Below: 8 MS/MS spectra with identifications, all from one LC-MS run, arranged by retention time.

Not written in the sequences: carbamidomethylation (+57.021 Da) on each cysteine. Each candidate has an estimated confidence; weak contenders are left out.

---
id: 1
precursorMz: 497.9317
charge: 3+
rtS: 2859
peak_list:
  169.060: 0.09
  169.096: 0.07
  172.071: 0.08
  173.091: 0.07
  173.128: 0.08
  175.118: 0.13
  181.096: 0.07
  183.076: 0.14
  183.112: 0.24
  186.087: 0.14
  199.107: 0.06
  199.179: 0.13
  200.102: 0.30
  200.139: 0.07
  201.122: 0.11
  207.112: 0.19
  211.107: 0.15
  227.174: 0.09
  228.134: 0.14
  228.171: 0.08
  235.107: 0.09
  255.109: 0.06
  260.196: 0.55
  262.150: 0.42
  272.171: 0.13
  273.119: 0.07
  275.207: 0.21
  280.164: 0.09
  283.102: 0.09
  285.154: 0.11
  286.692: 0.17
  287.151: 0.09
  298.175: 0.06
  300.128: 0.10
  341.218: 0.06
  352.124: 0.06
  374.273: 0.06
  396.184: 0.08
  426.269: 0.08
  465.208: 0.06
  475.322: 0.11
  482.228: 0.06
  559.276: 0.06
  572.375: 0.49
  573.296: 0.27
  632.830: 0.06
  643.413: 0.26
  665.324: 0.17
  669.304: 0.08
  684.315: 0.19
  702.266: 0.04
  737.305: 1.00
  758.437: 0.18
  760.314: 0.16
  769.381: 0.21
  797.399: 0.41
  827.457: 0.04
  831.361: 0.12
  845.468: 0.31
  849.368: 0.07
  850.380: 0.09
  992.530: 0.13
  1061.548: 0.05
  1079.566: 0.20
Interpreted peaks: 275.207 [y_2] | 374.273 [y_3] | 475.322 [y_4] | 572.375 [y_5] | 286.692 [y_5++] | 643.413 [y_6] | 758.437 [y_7] | 845.468 [y_8] | 992.530 [y_9] | 1079.566 [y_10] | 632.830 [y_12++] | 228.134 [b_2] | 285.154 [b_3] | 849.368 [b_8] | 827.457 [y_8-H2O] | 1061.548 [y_10-H2O] | 211.107 [b_2-NH3] | 396.184 [b_4-NH3] | 482.228 [b_5-H2O] | 831.361 [b_8-H2O] | 200.139 [a_2] | 255.109 [internal-GQS-H2O] | 273.119 [internal-GQS] | 280.164 [internal-PTV-H2O] | 298.175 [internal-PTV] | 300.128 [internal-NGQ] | 426.269 [internal-PTVK]
What it could be: {"LNGQSFSDAPTVKK": "99%"}
Share of listed intensity explained: 36%
Stretches of unproven order: L1-N2

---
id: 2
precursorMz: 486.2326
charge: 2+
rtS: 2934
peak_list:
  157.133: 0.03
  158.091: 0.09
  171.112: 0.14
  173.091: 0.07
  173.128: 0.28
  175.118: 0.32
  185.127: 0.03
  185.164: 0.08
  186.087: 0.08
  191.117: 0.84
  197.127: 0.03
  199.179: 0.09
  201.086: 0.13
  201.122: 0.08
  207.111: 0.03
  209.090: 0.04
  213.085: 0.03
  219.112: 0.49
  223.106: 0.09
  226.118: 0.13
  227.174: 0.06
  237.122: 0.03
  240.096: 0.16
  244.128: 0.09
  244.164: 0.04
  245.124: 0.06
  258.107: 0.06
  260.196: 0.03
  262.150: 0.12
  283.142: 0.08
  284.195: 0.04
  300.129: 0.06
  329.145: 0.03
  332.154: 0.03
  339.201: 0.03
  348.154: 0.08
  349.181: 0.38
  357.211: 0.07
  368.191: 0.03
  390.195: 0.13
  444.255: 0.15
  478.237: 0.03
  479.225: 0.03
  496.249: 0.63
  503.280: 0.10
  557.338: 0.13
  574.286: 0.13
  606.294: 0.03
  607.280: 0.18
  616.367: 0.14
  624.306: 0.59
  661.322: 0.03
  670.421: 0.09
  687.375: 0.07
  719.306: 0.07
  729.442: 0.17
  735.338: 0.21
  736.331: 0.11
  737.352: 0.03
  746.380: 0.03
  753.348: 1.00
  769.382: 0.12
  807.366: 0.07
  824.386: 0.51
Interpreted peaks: 175.118 [y_1] | 262.150 [y_2] | 349.181 [y_3] | 496.249 [y_4] | 624.306 [y_5] | 753.348 [y_6] | 824.386 [y_7] | 219.112 [b_2] | 348.154 [b_3] | 158.091 [y_1-NH3] | 245.124 [y_2-NH3] | 332.154 [y_3-NH3] | 478.237 [y_4-H2O] | 479.225 [y_4-NH3] | 606.294 [y_5-H2O] | 607.280 [y_5-NH3] | 735.338 [y_6-H2O] | 807.366 [y_7-NH3] | 191.117 [a_2] | 173.091 [internal-AE-CO] | 201.086 [internal-AE] | 240.096 [internal-EQ-H2O] | 258.107 [internal-EQ] | 329.145 [internal-AEQ]
What it could be: {"FAEQFSSR": "99%"}
Share of listed intensity explained: 66%
Stretches of unproven order: none

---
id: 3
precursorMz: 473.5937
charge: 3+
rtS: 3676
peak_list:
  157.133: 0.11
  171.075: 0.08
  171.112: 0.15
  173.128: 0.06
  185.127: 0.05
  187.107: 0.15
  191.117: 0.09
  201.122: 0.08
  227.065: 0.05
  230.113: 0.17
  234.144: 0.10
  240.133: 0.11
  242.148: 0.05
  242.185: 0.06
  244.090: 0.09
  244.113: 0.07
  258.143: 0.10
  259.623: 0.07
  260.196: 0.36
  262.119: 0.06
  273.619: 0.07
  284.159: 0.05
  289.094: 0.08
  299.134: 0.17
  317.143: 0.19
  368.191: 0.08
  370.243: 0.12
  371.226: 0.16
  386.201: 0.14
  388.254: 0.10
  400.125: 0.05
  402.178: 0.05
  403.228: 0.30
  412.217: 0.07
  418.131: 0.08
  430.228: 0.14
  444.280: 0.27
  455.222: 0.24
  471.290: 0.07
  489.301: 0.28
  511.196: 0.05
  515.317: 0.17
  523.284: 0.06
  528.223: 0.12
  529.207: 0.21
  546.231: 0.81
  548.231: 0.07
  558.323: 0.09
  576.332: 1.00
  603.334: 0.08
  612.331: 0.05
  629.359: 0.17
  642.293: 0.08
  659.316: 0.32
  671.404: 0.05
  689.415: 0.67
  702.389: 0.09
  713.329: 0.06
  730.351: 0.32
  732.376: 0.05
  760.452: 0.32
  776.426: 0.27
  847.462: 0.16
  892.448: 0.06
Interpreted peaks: 260.196 [y_2] | 388.254 [y_3] | 489.301 [y_4] | 576.332 [y_5] | 689.415 [y_6] | 760.452 [y_7] | 258.143 [b_2] | 386.201 [b_3] | 546.231 [b_4] | 273.619 [b_4++] | 659.316 [b_5] | 730.351 [b_6] | 242.185 [y_2-H2O] | 370.243 [y_3-H2O] | 371.226 [y_3-NH3] | 471.290 [y_4-H2O] | 558.323 [y_5-H2O] | 671.404 [y_6-H2O] | 240.133 [b_2-H2O] | 368.191 [b_3-H2O] | 528.223 [b_4-H2O] | 529.207 [b_4-NH3] | 642.293 [b_5-NH3] | 713.329 [b_6-NH3] | 157.133 [internal-LA-CO] | 173.128 [internal-LS-CO] | 185.127 [internal-LA] | 201.122 [internal-LS] | 230.113 [internal-TQ] | 242.148 [internal-QL] | 289.094 [internal-QC] | 299.134 [internal-STQ-H2O] | 317.143 [internal-STQ] | 402.178 [internal-QCL] | 430.228 [internal-LSTQ]
What it could be: {"KEQCLALSTQLK": "99%"}
Share of listed intensity explained: 68%
Stretches of unproven order: K1-E2, L11-K12

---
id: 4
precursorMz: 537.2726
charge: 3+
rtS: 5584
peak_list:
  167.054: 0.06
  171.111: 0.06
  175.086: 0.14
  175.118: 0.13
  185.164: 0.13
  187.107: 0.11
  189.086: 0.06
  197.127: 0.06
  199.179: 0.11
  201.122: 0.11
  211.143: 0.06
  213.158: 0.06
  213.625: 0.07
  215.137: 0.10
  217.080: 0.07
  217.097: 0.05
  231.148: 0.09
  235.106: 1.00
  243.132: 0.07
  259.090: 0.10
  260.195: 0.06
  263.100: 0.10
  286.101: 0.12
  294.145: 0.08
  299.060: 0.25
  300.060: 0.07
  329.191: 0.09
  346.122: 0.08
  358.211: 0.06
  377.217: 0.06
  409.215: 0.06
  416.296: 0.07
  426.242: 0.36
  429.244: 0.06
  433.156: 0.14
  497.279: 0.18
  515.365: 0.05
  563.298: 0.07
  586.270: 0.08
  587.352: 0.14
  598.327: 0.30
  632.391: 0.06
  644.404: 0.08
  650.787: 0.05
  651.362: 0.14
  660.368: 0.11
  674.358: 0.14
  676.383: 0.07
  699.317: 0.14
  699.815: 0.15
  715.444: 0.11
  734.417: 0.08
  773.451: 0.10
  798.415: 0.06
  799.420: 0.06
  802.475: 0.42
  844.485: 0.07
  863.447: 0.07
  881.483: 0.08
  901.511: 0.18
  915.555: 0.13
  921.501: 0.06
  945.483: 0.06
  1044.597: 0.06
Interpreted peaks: 416.296 [y_3] | 515.365 [y_4] | 644.404 [y_5] | 715.444 [y_6] | 802.475 [y_7] | 915.555 [y_8] | 1044.597 [y_9] | 674.358 [y_12++] | 263.100 [b_2] | 235.106 [a_2] | 346.122 [internal-SEE] | 433.156 [internal-SSEE]
What it could be: {"DFSSEEISAEVLRK": "99%"}
Share of listed intensity explained: 31%
Stretches of unproven order: D1-F2, S3-E5, L12-K14

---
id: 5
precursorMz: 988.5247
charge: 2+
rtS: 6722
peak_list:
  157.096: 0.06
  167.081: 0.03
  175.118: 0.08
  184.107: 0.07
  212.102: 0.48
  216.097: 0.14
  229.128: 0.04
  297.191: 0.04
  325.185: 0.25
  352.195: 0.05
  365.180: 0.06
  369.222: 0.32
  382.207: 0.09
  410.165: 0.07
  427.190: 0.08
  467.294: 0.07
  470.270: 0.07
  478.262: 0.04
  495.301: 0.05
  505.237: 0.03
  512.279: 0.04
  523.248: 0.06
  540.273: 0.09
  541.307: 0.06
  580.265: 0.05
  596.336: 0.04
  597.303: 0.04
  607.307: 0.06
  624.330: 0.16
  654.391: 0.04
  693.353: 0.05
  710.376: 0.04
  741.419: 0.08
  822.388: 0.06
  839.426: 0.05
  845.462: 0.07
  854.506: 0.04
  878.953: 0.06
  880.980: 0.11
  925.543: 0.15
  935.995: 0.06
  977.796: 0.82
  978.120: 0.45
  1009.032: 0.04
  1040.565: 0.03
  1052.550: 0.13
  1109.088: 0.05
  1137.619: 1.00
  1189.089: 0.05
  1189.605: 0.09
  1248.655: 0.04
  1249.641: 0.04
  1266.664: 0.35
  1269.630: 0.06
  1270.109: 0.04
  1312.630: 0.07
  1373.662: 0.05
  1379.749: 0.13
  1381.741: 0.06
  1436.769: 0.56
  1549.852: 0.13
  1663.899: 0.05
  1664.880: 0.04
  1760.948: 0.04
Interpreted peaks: 175.118 [y_1] | 369.222 [y_3] | 470.270 [y_4] | 541.307 [y_5] | 654.391 [y_6] | 741.419 [y_7] | 854.506 [y_8] | 925.543 [y_9] | 1040.565 [y_10] | 1137.619 [y_11] | 1266.664 [y_12] | 1379.749 [y_13] | 1436.769 [y_14] | 1549.852 [y_15] | 1663.899 [y_16] | 1760.948 [y_17] | 880.980 [y_17++] | 216.097 [b_2] | 427.190 [b_4] | 540.273 [b_5] | 597.303 [b_6] | 710.376 [b_7] | 839.426 [b_8] | 352.195 [y_3-NH3] | 512.279 [y_10-NH3++] | 1248.655 [y_12-H2O] | 1249.641 [y_12-NH3] | 410.165 [b_4-NH3] | 523.248 [b_5-NH3] | 580.265 [b_6-NH3] | 693.353 [b_7-NH3] | 822.388 [b_8-NH3] | 184.107 [internal-NP-CO] | 212.102 [internal-NP] | 325.185 [internal-PNL] | 382.207 [internal-PNLG] | 624.330 [internal-PNLGLE]
What it could be: {"TNPNLGLEPDALSLATPPR": "99%"}
Share of listed intensity explained: 66%
Stretches of unproven order: T1-N2

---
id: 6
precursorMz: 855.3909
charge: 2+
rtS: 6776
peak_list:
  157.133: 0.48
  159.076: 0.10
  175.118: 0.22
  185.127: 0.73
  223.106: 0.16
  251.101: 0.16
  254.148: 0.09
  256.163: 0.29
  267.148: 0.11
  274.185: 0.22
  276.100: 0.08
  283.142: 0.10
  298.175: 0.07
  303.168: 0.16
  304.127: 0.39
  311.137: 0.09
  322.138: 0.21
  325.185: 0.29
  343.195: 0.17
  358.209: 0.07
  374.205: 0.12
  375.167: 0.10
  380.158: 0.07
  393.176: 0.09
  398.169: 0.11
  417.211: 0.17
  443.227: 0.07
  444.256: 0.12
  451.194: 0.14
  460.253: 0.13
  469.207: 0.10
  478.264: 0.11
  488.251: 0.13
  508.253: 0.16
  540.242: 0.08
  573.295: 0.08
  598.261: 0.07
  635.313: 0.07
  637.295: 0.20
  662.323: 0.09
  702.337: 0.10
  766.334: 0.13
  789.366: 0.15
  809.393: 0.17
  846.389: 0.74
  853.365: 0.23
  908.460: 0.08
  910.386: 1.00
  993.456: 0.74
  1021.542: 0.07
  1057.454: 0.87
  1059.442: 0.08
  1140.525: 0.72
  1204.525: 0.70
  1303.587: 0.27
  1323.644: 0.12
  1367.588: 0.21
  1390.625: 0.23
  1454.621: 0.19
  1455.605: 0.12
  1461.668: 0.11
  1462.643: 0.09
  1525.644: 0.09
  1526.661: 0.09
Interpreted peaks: 175.118 [y_1] | 274.185 [y_2] | 508.253 [y_4] | 637.295 [y_5] | 766.334 [y_6] | 853.365 [y_7] | 910.386 [y_8] | 1057.454 [y_9] | 1204.525 [y_10] | 1367.588 [y_11] | 1454.621 [y_12] | 1525.644 [y_13] | 185.127 [b_2] | 256.163 [b_3] | 343.195 [b_4] | 444.256 [y_4-CH4SO] | 573.295 [y_5-CH4SO] | 702.337 [y_6-CH4SO] | 789.366 [y_7-CH4SO] | 993.456 [y_9-CH4SO] | 1140.525 [y_10-CH4SO] | 1303.587 [y_11-CH4SO] | 1390.625 [y_12-CH4SO] | 325.185 [b_4-H2O] | 488.251 [b_5-H2O] | 635.313 [b_6-H2O] | 157.133 [a_2] | 846.389 [precursor-H2O++] | 159.076 [internal-AS] | 223.106 [internal-SY-CO] | 251.101 [internal-SY] | 283.142 [internal-YF-CO] | 304.127 [internal-ASY-H2O] | 311.137 [internal-YF] | 322.138 [internal-ASY] | 380.158 [internal-SYF-H2O] | 398.169 [internal-SYF] | 469.207 [internal-ASYF]
What it could be: {"ALASYFFGSEESM(+15.99)VR": "90%"}
Share of listed intensity explained: 80%
Stretches of unproven order: A1-L2, S12-M13

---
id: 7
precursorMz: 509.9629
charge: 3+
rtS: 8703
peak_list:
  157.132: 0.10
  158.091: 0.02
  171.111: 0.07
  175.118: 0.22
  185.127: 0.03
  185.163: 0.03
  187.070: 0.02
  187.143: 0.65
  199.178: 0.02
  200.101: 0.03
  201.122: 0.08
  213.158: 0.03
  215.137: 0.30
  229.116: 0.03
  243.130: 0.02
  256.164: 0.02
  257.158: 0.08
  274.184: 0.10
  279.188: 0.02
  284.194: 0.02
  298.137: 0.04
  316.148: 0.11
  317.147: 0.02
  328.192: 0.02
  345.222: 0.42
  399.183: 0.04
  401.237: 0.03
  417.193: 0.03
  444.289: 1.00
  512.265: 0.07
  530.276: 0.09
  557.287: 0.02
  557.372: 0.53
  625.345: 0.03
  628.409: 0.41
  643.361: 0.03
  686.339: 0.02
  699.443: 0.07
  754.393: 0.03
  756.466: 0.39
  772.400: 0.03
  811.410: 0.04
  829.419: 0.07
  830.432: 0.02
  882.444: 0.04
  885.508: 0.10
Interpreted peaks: 175.118 [y_1] | 274.184 [y_2] | 345.222 [y_3] | 444.289 [y_4] | 557.372 [y_5] | 279.188 [y_5++] | 628.409 [y_6] | 699.443 [y_7] | 756.466 [y_8] | 885.508 [y_9] | 215.137 [b_2] | 530.276 [b_5] | 643.361 [b_6] | 772.400 [b_7] | 829.419 [b_8] | 158.091 [y_1-NH3] | 257.158 [y_2-NH3] | 328.192 [y_3-NH3] | 512.265 [b_5-H2O] | 625.345 [b_6-H2O] | 754.393 [b_7-H2O] | 811.410 [b_8-H2O] | 882.444 [b_9-H2O] | 187.143 [a_2] | 157.132 [internal-AI-CO] | 171.111 [internal-VA] | 185.127 [internal-AI] | 185.163 [internal-IV-CO] | 187.070 [internal-EG] | 200.101 [internal-GAA] | 201.122 [internal-LS] | 213.158 [internal-IV] | 229.116 [internal-DL] | 243.130 [internal-LE] | 256.164 [internal-AAI] | 284.194 [internal-AIV] | 298.137 [internal-LSD-H2O] | 316.148 [internal-LSD]
What it could be: {"TLLSDLEGAAIVAVR": "99%"}
Share of listed intensity explained: 96%
Stretches of unproven order: T1-L2, L3-D5

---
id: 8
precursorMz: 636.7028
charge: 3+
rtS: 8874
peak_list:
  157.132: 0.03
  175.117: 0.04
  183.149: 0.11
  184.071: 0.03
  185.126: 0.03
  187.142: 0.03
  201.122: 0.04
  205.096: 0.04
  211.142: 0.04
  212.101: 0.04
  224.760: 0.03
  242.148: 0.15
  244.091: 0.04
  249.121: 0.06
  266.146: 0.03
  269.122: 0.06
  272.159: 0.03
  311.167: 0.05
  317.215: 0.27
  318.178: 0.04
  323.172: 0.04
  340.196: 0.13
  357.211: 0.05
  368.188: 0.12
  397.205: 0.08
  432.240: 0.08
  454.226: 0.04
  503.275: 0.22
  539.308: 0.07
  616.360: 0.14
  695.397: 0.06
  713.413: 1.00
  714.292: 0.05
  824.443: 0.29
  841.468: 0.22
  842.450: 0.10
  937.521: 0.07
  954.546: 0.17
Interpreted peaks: 317.215 [y_3] | 432.240 [y_4] | 503.275 [y_5] | 616.360 [y_6] | 713.413 [y_7] | 357.211 [y_7++] | 841.468 [y_8] | 269.122 [b_3] | 368.188 [b_4] | 954.546 [b_10] | 695.397 [y_7-H2O] | 824.443 [y_8-NH3] | 340.196 [a_4] | 157.132 [internal-LA-CO] | 183.149 [internal-PL-CO] | 185.126 [internal-LA] | 205.096 [internal-FG] | 211.142 [internal-PL] | 212.101 [internal-PN] | 242.148 [internal-LQ] | 244.091 [internal-ADG] | 311.167 [internal-PNV] | 318.178 [internal-GLF] | 397.205 [internal-PLAD] | 454.226 [internal-PLADG]
What it could be: {"GPNVVGLFGLLQPLADGLK": "99%"}
Share of listed intensity explained: 85%
Stretches of unproven order: G1-N3, V5-L10, G17-K19

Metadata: Proteins were proteolysed with trypsin. MS/MS acquired on Q Exactive.